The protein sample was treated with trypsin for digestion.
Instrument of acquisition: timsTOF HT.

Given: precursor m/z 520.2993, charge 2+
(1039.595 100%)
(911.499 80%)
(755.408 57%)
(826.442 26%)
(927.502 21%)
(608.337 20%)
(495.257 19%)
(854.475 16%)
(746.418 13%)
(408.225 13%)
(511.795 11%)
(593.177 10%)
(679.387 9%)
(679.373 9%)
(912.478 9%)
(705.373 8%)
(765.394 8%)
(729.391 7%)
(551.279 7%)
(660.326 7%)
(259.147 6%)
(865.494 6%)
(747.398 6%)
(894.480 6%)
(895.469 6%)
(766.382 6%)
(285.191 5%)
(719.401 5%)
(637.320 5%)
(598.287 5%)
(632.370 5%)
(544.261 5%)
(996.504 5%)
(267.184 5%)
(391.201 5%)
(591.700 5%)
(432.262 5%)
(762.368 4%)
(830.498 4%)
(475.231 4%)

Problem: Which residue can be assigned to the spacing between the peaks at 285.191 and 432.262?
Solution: Here the gap is 147.071, a match for phenylalanine (F) with its residue mass of 147.068.

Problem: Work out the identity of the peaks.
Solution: 1039.60 -> parent, 911.50 -> y(8), 755.41 -> y(6), 608.34 -> y(5), 495.26 -> y(4), 854.48 -> y(7), 746.42 -> b(7), 408.23 -> y(3), 511.80 -> parent-NH3++, 729.39 -> b(7)-NH3, 894.48 -> y(8)-NH3, 285.19 -> b(3), 632.37 -> b(6), 267.18 -> b(3)-H2O, 391.20 -> y(3)-NH3, 432.26 -> b(4)

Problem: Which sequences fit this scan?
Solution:
1. KGVFISNFK: very high, 99%
Another precursor seems to contribute: ITFKDAAFK (2+), giving 551.28 -> y(5), 679.37 -> y(6), 747.40 -> b(7), 826.44 -> y(7)